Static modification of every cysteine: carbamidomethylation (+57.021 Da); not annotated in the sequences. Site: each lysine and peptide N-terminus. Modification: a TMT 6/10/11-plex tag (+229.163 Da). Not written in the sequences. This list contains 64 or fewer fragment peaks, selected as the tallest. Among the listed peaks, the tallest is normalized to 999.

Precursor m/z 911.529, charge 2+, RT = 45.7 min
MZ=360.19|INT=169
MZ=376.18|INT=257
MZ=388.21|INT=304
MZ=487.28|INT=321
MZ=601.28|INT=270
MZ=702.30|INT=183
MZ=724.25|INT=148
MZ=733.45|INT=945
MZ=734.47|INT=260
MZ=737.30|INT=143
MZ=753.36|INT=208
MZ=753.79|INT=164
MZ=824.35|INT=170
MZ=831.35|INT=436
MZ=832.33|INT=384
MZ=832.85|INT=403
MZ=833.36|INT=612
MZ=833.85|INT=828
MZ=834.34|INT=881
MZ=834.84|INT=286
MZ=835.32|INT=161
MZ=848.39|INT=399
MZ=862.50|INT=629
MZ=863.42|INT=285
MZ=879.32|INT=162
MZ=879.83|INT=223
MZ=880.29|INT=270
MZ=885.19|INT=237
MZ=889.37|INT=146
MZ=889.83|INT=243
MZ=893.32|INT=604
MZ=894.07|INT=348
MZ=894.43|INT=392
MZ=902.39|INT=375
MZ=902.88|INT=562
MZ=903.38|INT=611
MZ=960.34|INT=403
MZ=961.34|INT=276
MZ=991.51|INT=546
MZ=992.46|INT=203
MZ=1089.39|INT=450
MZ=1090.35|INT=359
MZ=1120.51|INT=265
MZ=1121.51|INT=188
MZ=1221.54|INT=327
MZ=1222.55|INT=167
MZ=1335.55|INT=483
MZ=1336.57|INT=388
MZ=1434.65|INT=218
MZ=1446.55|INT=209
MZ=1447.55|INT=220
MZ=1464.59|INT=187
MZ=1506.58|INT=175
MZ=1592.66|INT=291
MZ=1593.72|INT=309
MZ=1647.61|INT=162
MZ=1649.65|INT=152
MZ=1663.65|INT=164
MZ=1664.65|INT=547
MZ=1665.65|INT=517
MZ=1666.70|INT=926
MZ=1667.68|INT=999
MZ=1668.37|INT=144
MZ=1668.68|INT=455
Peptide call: SAVNTEEEKK
Probability correct: 0.99
Calculated mass: 1821.0452 Da; Intensity explained: 44%; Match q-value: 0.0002; Organism: Homo sapiens; Neutral mass: 1821.043 Da; Order not shown by the fragments: none
What each peak is: 360.19 a_2, 376.18 y_1, 388.21 b_2, 487.28 b_3, 601.28 b_4, 702.30 b_5, 733.45 y_2, 734.47 y_2 iso1, 753.36 y_9^2+, 831.35 b_6, 862.50 y_3, 863.42 y_3 iso1, 902.39 prec-H2O^2+, 903.38 prec-NH3^2+, 960.34 b_7, 961.34 b_7 iso1, 991.51 y_4, 992.46 y_4 iso1, 1089.39 b_8, 1090.35 b_8 iso1, 1120.51 y_5, 1121.51 y_5 iso1, 1221.54 y_6, 1222.55 y_6 iso1, 1335.55 y_7, 1336.57 y_7 iso1, 1434.65 y_8, 1446.55 b_9, 1447.55 b_9 iso1

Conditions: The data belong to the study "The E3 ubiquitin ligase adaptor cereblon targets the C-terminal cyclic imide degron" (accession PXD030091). Species in the dataset: Homo sapiens and Bos taurus. Sample details: strain: MM.1S; material: cells. The peptides come from proteins digested with trypsin. Spectra were recorded on Orbitrap Fusion Lumos using CID fragmentation. Fragment tolerance: 0.5 m/z.